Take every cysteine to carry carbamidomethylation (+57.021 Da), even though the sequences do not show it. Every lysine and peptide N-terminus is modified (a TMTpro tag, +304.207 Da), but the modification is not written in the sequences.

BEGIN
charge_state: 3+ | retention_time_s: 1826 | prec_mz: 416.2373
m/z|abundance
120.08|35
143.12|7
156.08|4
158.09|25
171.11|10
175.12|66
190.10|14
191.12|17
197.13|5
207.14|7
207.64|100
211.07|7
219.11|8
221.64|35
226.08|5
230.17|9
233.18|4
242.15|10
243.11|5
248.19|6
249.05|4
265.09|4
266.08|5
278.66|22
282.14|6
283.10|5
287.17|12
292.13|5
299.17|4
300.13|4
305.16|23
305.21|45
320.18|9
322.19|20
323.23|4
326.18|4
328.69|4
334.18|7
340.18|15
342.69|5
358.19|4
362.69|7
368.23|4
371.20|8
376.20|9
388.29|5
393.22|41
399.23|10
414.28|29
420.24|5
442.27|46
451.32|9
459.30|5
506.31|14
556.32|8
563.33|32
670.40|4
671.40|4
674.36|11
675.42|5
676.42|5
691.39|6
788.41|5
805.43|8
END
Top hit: HNQGLAFR
Reliability: 0.99
Other possibilities: none in contention
Modifications: only the fixed ones; Precursor error: -0.2 ppm; Share of listed intensity explained: 66%; Bonds covered: 7 of 7; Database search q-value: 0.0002; Precursor neutral mass: 1245.690 Da
Peak annotations:
120.08,imm(F)
143.12,GL-CO internal
158.09,y1-NH3
171.11,GL internal
175.12,y1
191.12,AF-CO internal
219.11,AF internal
221.64,b1^2
242.15,GLA internal
243.11,NQ internal
278.66,b2^2
299.17,QGL internal
300.13,NQG internal
305.16,y2-NH3
305.21,whole tag
322.19,y2
334.18,b3-NH3^2
342.69,b3^2
362.69,b4-NH3^2
371.20,b4^2
376.20,y3-NH3
393.22,y3
414.28,a1
442.27,b1
506.31,y4
556.32,b2
563.33,y5
674.36,y6-NH3
691.39,y6
788.41,y7-NH3
805.43,y7

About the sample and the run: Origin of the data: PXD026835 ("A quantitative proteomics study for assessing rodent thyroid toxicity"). The sample is from Rattus norvegicus. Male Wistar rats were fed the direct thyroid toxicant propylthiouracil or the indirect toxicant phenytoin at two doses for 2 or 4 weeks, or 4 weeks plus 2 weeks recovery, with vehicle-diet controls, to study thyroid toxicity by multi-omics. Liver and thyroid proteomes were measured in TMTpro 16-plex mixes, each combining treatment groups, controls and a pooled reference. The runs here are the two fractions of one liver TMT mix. Conditions of this sample: strain: Wistar (RjHan:WI), male; material: liver; fraction: 1. Enzyme: trypsin. Mass spectrometer: Q Exactive HF. Fragmentation method: HCD.